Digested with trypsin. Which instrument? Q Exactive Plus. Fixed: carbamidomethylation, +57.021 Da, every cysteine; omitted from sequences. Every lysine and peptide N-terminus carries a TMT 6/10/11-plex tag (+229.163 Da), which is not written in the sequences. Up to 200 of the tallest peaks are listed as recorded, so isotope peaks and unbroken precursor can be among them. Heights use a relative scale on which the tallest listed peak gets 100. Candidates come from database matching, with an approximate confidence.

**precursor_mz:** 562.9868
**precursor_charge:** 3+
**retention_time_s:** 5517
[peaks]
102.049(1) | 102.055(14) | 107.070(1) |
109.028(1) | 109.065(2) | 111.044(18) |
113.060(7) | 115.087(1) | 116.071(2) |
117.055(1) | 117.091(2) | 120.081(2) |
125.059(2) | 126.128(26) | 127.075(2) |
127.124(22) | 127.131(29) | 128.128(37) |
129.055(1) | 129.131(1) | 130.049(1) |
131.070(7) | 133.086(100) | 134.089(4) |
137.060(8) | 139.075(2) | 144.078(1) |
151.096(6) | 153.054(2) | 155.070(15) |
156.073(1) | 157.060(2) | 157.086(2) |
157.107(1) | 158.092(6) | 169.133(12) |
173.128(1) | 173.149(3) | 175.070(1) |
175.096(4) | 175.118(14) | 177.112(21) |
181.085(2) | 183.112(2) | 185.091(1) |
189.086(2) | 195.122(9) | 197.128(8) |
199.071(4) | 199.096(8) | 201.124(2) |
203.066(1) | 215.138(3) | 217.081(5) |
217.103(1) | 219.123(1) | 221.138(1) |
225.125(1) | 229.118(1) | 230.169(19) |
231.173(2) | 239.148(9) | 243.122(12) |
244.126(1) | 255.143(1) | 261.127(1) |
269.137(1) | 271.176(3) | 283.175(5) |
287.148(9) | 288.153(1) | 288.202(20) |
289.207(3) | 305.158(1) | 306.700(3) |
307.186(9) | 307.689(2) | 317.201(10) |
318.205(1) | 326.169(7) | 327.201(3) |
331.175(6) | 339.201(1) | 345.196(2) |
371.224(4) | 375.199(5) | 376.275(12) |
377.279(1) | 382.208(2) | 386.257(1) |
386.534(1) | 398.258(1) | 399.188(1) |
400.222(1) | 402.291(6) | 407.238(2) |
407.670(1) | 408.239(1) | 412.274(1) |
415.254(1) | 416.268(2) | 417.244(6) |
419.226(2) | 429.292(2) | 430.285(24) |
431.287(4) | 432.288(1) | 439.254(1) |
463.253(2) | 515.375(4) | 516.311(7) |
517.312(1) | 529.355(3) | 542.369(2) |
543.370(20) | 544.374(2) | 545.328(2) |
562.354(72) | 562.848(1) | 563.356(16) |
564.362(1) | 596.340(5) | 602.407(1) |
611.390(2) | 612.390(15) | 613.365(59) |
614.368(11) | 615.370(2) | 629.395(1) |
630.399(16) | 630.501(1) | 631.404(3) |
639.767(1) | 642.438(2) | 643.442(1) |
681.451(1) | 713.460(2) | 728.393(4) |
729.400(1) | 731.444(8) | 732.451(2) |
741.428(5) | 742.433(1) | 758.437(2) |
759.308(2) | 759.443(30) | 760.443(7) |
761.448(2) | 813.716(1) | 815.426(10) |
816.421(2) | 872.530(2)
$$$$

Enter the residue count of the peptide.
A total of 13 residues.

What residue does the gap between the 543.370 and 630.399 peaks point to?
They sit 87.029 apart, and that matches serine (S) (residue mass 87.032).

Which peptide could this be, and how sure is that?
SLLSELSDPVELR
Certainty: confident, 99%

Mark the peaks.
102.055 is Imm-E, 126.128 is tag reporter, 127.124 is tag reporter, 127.131 is tag reporter, 128.128 is tag reporter, 129.131 is tag reporter, 157.107 is y1-H2O, 158.092 is y1-NH3, 175.118 is y1, 230.169 is tag ion, 231.173 is tag ion M+1, 271.176 is y2-NH3, 288.202 is y2, 289.207 is y2 M+1, 307.186 is y5²⁺, 307.689 is y5²⁺ M+1, 317.201 is b1, 318.205 is b1 M+1, 326.169 is internal PVE, 399.188 is internal SDPV, 400.222 is y3-NH3, 402.291 is a2, 412.274 is b2-H2O, 417.244 is y3, 430.285 is b2, 431.287 is b2 M+1, 432.288 is b2 M+2, 439.254 is internal PVEL, 515.375 is a3, 516.311 is y4, 517.312 is y4 M+1, 543.370 is b3, 544.374 is b3 M+1, 596.340 is y5-NH3, 602.407 is a4, 612.390 is b4-H2O, 613.365 is y5, 614.368 is y5 M+1, 615.370 is y5 M+2, 630.399 is b4, 631.404 is b4 M+1, 728.393 is y6, 729.400 is y6 M+1, 731.444 is a5, 732.451 is a5 M+1, 741.428 is b5-H2O, 742.433 is b5-H2O M+1, 759.443 is b5, 760.443 is b5 M+1, 761.448 is b5 M+2, 815.426 is y7, 872.530 is b6

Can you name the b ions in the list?
b1, b2, b3, b4, b5 and b6.

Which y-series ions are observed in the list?
y1, y2, y3, y4, y5, y6 and y7.

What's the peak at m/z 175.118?
At m/z 175.118: y1, corresponding to the last residue (R), charge 1+.